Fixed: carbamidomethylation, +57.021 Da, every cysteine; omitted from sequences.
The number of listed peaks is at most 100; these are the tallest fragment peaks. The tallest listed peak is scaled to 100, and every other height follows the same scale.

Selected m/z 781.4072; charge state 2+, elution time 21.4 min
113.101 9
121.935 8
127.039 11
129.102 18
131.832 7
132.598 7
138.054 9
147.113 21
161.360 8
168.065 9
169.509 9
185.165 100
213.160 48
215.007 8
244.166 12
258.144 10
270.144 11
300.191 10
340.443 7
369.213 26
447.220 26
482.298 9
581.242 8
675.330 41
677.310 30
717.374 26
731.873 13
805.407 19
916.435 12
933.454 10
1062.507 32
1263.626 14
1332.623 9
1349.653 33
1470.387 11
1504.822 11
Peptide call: VISSIEQKTEGNEK (confidence 99%)
Elemental formula: C65H112N18O26
Calculated monoisotopic mass: 1560.7995 Da
Intensity explained: 70%
Backbone bonds with an ion: 8 of 13
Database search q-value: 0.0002
Protein's organism: Sparus aurata
Neutral mass: 1560.800 Da
Stretches of unproven order: S4-I5, E6-Q7, T9-E10, G11-E13
Annotated peaks:
m/z 129.102: y1-H2O
m/z 147.113: y1
m/z 185.165: a2
m/z 213.160: b2
m/z 258.144: y2-H2O
m/z 300.191: b3
m/z 369.213: b4-H2O
m/z 447.220: y4
m/z 482.298: b5-H2O
m/z 675.330: y12++
m/z 677.310: y6
m/z 731.873: y13++
m/z 805.407: y7
m/z 916.435: y8-NH3
m/z 1062.507: y9
m/z 1332.623: y12-NH3
m/z 1349.653: y12

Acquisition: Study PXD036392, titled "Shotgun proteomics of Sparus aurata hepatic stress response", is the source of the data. The sample originates from Sparus aurata. Label-free shotgun proteomics of gilthead seabream liver to characterise the hepatic stress response. Three separate trials (overcrowding, repeated net handling with air exposure, and hypoxia) each compared a control group with a challenged group in triplicate tanks, with two fish sampled per tank. The digesting enzyme was trypsin. Acquisition instrument: Q Exactive.